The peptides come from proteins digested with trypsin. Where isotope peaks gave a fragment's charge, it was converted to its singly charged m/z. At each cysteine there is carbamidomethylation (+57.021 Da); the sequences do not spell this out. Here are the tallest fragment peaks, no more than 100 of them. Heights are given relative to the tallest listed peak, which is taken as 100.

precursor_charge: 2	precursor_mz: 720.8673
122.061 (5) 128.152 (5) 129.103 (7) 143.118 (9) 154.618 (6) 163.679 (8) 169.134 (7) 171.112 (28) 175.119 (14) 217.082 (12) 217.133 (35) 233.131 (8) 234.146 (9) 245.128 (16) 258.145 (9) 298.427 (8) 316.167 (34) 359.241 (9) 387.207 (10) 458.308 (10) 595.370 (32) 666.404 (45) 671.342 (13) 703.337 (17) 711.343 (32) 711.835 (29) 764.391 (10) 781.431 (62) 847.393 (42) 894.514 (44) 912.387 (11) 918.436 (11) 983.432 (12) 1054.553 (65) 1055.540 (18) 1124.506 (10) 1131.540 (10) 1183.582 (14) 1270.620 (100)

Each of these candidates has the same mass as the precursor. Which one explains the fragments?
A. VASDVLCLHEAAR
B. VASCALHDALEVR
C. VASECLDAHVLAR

It's C: VASECLDAHVLAR. Matched ions (b and y): 6 for A, 6 for B and 14 for C.

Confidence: 99%
What each peak is: 175.12 (y1); 359.24 (y3); 458.31 (y4); 595.37 (y5); 666.40 (y6); 781.43 (y7); 894.51 (y8); 1054.55 (y9); 1183.58 (y10); 1270.62 (y11); 671.34 (y12²⁺); 171.11 (b2); 258.15 (b3); 983.43 (b9); 143.12 (a2); 217.08 (internal SE)